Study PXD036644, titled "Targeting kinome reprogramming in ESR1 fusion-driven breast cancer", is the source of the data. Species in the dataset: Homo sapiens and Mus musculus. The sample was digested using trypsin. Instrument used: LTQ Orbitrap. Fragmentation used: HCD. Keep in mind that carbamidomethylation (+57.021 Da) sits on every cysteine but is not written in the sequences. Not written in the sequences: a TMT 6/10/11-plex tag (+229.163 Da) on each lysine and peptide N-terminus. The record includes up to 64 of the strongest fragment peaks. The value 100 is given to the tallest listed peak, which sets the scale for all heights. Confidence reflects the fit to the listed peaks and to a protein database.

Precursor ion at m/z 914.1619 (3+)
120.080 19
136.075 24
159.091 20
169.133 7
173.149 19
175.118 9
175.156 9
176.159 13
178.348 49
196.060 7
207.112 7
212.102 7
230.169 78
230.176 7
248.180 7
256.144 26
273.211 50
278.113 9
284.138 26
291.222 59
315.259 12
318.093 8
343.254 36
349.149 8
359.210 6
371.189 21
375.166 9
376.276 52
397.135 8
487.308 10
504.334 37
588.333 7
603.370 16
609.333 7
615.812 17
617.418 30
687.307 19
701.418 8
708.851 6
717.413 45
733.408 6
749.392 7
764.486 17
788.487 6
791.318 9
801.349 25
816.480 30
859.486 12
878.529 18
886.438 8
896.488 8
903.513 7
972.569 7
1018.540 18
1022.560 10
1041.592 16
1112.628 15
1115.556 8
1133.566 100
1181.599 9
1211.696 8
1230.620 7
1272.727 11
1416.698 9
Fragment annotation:
mz,ion
120.080,immonium F
136.075,immonium Y
159.091,immonium W
230.169,cleaved tag
256.144,int. PW-CO
278.113,int. YN
284.138,int. PW
315.259,a1
318.093,int. SDD
343.254,b1
349.149,int. AYN
375.166,int. PYN
376.276,y1
487.308,y2-NH3
504.334,y2
603.370,b3
617.418,y3
717.413,b4
764.486,y4
788.487,a5
816.480,b5
878.529,y5
903.513,b6
1018.540,b7
1041.592,y6
1112.628,y7
1115.556,b8-H2O
1133.566,b8
1211.696,y8
1230.620,b9
1416.698,b10
Proposed sequence: LPYNVSDDPWLVAYNFLQK
Conf.: 99%
Modifications: only the fixed ones; Elemental formula: C125[13C]8H196N26[15N]2O34; Calculated mass: 2739.4678 Da; Precursor mass error: -1.4 ppm; Backbone bonds with an ion: 17 of 18; Species: Mus musculus; Observed mass: 2739.464 Da